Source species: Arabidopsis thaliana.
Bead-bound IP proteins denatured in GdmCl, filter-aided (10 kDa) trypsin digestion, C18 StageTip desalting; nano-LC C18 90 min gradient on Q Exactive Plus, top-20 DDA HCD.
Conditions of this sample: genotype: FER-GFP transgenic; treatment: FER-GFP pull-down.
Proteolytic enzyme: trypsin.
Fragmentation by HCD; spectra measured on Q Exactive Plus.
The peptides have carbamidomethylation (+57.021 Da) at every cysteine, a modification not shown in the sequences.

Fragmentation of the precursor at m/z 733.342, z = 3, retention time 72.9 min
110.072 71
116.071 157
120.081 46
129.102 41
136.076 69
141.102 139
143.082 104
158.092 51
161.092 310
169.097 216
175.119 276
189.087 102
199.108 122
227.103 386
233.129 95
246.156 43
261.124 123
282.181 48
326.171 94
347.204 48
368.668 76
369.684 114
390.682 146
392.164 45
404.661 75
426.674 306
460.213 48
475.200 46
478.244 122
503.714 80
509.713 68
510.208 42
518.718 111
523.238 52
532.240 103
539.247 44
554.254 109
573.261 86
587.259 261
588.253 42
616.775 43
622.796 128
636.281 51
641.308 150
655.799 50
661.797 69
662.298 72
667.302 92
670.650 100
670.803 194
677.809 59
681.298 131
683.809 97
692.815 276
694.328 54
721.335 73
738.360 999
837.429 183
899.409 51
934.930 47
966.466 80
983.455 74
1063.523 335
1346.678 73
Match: TSPALTQDPSVPEVPYMTAR with a calcium ion in place of two protons (+37.947 Da); the site is not settled
Assignment confidence: 0.90
Competing matches: none
Neutral mass: 2197.004 Da
Peak assignments: 175.119 y1; 246.156 y2; 347.204 y3; 478.244 y4; 641.308 y5; 738.360 y6; 369.684 y6²⁺; 837.429 y7; 966.466 y8; 1063.523 y9; 1346.678 y12; 670.650 y18³⁺; 189.087 b2; 158.092 y1-NH3; 721.335 y6-NH3; 161.092 a2; 282.181 internal PAL; 326.171 internal VPE; 392.164 internal PYM; 136.076 imm. Y